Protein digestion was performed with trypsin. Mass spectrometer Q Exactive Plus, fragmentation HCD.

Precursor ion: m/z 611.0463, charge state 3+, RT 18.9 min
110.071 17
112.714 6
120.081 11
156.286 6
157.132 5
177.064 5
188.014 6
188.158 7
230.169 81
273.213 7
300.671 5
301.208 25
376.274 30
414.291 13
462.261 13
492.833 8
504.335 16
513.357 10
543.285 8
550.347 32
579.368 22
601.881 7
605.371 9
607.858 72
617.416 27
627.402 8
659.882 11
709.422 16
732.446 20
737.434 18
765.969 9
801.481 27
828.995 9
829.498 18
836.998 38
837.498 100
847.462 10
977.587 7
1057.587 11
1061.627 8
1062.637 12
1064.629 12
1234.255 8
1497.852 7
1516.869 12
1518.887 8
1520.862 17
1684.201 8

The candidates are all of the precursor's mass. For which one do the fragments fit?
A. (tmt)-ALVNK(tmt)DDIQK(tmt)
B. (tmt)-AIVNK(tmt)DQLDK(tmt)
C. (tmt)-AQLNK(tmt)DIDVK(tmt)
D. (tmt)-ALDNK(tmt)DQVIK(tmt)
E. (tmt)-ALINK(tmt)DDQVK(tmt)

A, that is, (tmt)-ALVNK(tmt)DDIQK(tmt). Ion types: b and y; matched: 15 for A, 12 for B, 3 for C, 5 for D and 5 for E.

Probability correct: 99%
Peak annotations:
230.17 intact tag
607.86 b7²⁺
550.35 b6²⁺
376.27 y1
617.42 y3
301.21 b1
732.45 y4
709.42 y8²⁺
504.34 y2
414.29 b2
659.88 y7²⁺
847.46 y5
513.36 b3
605.37 p-NH3³⁺
765.97 y9²⁺
492.83 b5²⁺
627.40 b4
273.21 a1